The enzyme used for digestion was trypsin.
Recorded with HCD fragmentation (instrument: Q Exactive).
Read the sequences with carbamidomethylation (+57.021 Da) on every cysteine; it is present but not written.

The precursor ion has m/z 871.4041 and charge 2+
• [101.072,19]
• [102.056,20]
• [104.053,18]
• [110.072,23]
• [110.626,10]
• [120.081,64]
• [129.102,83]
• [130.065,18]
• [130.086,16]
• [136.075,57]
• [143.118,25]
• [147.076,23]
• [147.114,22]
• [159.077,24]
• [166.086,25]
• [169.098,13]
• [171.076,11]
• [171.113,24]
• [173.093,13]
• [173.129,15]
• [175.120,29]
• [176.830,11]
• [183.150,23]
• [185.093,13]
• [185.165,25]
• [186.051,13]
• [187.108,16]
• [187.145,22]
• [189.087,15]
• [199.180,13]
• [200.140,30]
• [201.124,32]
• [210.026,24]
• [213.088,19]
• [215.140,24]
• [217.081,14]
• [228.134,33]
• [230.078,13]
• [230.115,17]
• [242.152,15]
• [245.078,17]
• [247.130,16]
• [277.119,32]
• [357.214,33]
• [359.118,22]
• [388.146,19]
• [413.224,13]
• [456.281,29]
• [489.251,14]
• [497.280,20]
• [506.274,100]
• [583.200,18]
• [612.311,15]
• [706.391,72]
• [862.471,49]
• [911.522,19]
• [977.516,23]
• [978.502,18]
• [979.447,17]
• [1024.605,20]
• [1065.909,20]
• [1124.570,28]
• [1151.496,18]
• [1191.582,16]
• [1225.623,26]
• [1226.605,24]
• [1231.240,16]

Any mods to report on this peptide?
No modifications to list.

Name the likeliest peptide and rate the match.
* SANDETFDGVSLPAYR, 99%

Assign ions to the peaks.
y(1)+ +R	175.120
y(4)+ +PAY	506.274
y(6)+ +SL	706.391
y(8)+ +GV	862.471
y(9)+ +D	977.516
y(9)++	489.251
y(10)+ +F	1124.570
y(11)+ +T	1225.623
b(2)+ +SA	159.077
b(4)+ +ND	388.146
GVSL internal	357.214
NDE internal	359.118
imm. E	102.056
imm. F	120.081
imm. Y	136.075

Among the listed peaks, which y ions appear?
y1, y4, y6, y8, y9, y10 and y11.

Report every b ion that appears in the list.
b2 and b4.